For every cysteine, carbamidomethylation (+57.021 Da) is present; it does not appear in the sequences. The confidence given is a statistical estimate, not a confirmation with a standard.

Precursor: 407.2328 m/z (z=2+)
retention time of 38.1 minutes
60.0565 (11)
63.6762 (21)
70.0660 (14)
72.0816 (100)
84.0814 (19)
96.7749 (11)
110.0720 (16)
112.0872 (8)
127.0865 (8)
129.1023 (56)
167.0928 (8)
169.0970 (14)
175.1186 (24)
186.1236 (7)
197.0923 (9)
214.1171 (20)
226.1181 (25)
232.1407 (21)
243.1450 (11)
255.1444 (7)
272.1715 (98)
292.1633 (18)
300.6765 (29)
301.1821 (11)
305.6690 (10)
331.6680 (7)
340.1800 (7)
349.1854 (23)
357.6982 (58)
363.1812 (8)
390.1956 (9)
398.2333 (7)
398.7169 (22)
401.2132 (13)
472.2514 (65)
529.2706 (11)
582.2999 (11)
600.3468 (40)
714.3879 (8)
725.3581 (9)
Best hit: VNKAEPR - 99%
Mods: none | Molecular formula: C34H60N12O11 | Calculated monoisotopic mass: 812.4505 Da | Matched intensity: 68% | Bond coverage: 6 of 6 | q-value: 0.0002
Interpreted peaks:
70.0660,imm P
72.0816,imm V
84.0814,imm K-NH3
112.0872,imm R-NH3
175.1186,y1
186.1236,a2
197.0923,b2-NH3
214.1171,b2
243.1450,int. NK
255.1444,y2-NH3
272.1715,y2
292.1633,y5-NH3++
300.6765,y5++
349.1854,y6-NH3++
357.6982,y6++
398.7169,parent-NH3++
401.2132,y3
472.2514,y4
600.3468,y5
714.3879,y6

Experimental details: Enzyme used for proteolysis: trypsin. Peptides were fragmented with HCD and the spectra were recorded on Q Exactive.